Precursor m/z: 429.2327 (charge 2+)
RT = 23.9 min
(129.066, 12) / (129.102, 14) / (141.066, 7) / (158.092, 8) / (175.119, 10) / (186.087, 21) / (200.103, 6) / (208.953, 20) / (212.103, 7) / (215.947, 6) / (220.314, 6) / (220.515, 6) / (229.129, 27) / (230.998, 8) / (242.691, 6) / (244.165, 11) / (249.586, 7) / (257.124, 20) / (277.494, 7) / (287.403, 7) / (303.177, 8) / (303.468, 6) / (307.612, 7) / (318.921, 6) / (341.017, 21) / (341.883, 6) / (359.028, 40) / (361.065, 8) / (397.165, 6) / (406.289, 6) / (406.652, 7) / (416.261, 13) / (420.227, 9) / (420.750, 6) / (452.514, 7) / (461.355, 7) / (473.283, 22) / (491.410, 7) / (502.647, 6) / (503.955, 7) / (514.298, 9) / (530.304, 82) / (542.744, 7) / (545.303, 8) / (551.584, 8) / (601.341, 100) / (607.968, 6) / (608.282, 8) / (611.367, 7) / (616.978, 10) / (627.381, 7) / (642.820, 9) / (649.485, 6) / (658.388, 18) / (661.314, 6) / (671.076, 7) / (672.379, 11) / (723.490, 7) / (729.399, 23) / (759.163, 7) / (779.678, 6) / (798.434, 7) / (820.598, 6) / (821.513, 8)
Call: GAGAAGGLAGR (confidence 0.99)
PTMs: none; Theoretical neutral mass: 856.4515 Da; Share of listed intensity explained: 47%; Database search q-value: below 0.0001; Source protein: Importin N-terminal domain-containing protein (CHLRE_02g084650v5, A0A2K3E0S6); Protein positions: 674-684; Protein's organism: Chlamydomonas reinhardtii; Measured neutral mass: 856.451 Da; Residues whose order the peaks leave open: G1-A2, A9-G10
Ions assigned: b2 at 129.066, a3 at 158.092, y1 at 175.119, b3 at 186.087, internal AGA at 200.103, a4 at 229.129, b4 at 257.124, y3 at 303.177, y4 at 416.261, parent-H2O++ at 420.227, y5 at 473.283, y6 at 530.304, y7 at 601.341, y8 at 672.379, y9 at 729.399

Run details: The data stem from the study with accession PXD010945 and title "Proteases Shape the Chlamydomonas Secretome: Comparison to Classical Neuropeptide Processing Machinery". Sample origin: Chlamydomonas reinhardtii. Experimental condition: material: soluble secretome of mating gametes; extract: SDS-PAGE gel slice, tryptic digest. Digestion: trypsin. Spectrometer: Orbitrap Fusion.